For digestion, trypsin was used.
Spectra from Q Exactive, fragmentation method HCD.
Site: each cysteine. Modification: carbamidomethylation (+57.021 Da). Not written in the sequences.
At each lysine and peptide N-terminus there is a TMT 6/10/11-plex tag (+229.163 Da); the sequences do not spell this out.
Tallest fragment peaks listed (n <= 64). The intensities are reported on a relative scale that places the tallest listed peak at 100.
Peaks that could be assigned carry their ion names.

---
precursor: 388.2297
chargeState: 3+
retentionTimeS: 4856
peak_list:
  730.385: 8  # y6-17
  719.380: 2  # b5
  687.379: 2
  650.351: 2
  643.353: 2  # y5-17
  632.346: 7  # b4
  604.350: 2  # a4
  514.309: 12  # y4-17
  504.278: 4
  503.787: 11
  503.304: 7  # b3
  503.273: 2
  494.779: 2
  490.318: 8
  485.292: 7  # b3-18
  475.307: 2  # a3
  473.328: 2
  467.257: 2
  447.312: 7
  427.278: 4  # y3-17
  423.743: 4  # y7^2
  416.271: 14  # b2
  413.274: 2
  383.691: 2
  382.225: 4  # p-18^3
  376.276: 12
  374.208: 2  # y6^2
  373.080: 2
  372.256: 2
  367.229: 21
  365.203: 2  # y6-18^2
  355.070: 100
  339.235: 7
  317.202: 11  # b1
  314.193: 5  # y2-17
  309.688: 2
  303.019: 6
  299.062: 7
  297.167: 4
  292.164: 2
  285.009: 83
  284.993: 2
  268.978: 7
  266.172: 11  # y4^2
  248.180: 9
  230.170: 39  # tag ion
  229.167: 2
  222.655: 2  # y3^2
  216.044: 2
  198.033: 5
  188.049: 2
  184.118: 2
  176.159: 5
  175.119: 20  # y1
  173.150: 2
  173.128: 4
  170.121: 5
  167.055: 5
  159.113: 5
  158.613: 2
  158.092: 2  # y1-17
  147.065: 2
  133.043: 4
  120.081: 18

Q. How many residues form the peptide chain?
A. The peptide has 8 residues.

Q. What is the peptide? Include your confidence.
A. SVSESLRR
Reliability: 99%

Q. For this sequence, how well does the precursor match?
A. Theory gives m/z 388.2296; the error is then +0.3 ppm.